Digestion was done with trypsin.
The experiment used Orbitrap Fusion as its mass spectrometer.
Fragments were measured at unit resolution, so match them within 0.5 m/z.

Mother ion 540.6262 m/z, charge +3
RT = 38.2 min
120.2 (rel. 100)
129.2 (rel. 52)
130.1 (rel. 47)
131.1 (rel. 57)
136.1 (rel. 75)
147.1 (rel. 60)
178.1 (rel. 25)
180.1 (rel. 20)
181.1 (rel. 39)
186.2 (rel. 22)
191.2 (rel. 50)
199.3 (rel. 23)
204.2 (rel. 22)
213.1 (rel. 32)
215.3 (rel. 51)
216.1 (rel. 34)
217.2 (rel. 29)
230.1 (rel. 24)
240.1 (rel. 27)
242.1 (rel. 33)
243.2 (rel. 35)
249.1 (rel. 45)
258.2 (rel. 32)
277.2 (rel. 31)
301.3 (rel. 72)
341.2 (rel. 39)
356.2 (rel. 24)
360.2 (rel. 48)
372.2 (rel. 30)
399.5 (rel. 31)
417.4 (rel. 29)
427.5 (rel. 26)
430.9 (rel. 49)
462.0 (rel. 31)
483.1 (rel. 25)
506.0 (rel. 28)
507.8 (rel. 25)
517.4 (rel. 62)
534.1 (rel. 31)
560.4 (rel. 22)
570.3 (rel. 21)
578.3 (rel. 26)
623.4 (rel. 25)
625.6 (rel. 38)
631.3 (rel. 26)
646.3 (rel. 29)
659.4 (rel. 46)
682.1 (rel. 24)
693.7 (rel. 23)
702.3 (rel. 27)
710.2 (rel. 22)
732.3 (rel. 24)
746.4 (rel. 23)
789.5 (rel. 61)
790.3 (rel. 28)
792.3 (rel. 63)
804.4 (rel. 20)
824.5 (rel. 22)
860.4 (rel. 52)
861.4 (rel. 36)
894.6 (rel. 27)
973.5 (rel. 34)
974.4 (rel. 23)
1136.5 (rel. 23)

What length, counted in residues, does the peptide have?
Number of residues: 15.

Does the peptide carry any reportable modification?
None to report.

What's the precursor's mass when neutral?
It comes to 1618.857 Da, via (m/z − 1.00728) × 3.

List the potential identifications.
IQELYLAGEKDAAAK
Confidence: confident

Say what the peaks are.
y1: 147.1
y4: 360.2
y7: 732.3
y8: 789.5
y9: 860.4
y9^2: 430.9
y10: 973.5
y11: 1136.5
y12^2: 625.6
y12^3: 417.4
b2: 242.1
b3^2: 186.2
b11^2: 631.3
b13^2: 702.3
y1-H2O: 129.2
immonium Y: 136.1
y8+i: 790.3
y9+i: 861.4
y10+i: 974.4

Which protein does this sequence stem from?
Luciferase-like oxidoreductase (MSMEI_6425, I7GFZ2), residues 274 to 288.

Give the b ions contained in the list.
b2, b3, b11 and b13.

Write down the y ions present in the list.
y1, y4, y7, y8, y9, y10, y11 and y12.

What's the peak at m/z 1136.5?
It is y11 at m/z 1136.5: the last 11 residues (YLAGEKDAAAK), charge 1+.